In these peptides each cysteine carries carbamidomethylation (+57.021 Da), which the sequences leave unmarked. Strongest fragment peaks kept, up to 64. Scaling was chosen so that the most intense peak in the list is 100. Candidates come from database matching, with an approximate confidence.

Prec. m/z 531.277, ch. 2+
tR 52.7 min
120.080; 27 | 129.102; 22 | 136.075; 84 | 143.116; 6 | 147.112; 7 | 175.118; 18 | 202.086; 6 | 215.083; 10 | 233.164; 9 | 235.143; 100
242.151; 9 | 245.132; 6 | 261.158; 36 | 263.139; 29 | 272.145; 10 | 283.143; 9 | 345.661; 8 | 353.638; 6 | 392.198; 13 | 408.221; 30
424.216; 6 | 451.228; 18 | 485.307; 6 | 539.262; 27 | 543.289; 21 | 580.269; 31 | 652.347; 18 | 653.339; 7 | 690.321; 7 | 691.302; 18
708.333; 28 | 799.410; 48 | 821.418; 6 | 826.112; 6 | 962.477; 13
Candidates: {"VYFLMFNK": "secure"}
PTMs: none; Intensity explained: 65%; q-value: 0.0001
Annotated peaks: 120.080 = imm F | 129.102 = y1-H2O | 136.075 = imm Y | 147.112 = y1 | 235.143 = a2 | 245.132 = int(LM) | 261.158 = y2 | 263.139 = b2 | 392.198 = b3-H2O | 408.221 = y3 | 539.262 = y4 | 652.347 = y5 | 799.410 = y6 | 962.477 = y7

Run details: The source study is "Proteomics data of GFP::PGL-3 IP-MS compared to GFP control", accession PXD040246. The sample derives from Caenorhabditis elegans. The sample: material: embryos; treatment: heat stress (26 °C); extract: GFP-Trap immunoprecipitation. The digesting enzyme was trypsin. Instrument: Orbitrap Exploris 480, HCD.